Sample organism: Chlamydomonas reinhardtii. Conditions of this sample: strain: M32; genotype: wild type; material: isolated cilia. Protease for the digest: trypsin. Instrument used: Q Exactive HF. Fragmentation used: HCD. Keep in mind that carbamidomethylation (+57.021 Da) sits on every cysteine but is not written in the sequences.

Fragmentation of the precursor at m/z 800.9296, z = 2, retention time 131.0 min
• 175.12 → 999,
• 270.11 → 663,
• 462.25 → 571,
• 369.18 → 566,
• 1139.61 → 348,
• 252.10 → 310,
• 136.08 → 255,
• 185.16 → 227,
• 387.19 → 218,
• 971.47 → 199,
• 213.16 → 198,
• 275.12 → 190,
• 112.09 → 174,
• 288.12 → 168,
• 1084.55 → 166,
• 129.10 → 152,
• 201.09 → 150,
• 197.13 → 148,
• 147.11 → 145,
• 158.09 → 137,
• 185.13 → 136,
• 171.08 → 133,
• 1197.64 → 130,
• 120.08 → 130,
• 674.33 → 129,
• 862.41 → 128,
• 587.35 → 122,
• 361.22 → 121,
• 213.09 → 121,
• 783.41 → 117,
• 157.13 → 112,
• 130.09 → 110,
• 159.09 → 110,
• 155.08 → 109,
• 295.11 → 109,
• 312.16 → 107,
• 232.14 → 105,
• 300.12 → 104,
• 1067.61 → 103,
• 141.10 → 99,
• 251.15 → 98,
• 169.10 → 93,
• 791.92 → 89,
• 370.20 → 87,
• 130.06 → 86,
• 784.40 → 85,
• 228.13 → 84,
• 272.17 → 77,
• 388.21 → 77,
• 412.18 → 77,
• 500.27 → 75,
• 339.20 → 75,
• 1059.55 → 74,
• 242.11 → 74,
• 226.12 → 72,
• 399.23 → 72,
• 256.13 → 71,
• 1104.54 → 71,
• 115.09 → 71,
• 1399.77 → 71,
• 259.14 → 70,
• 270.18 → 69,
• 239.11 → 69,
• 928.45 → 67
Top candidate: [Acetyl]-ASSVLLGTRPDWTR
Est. probability: 99%
Runners-up: none in contention
Mass error: +4.8 ppm; Share of listed intensity explained: 53%; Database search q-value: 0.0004; Protein match: Kinesin motor domain-containing protein (CHLRE_16g660900v5, A0A2K3CTI1); Position in protein: 2-15; Species: Chlamydomonas reinhardtii
Matched peaks: y1 +R at 175.12, y3 +WT at 462.25, b2 +[Acetyl]-AS at 201.09, b3 +S at 288.12, b4 +V at 387.19, b5 +L at 500.27, b11 at 1139.61, y1-17 at 158.09, y2-17 at 259.14, y8-17 at 971.47, y9-17 at 1084.55, y10-17 at 1197.64, b3-18 at 270.11, b4-18 at 369.18, prec-18^2+ at 791.92, internal VL-28 at 185.16, internal PD at 213.09, internal VL at 213.16, imm. R-17 at 112.09, imm. W at 159.09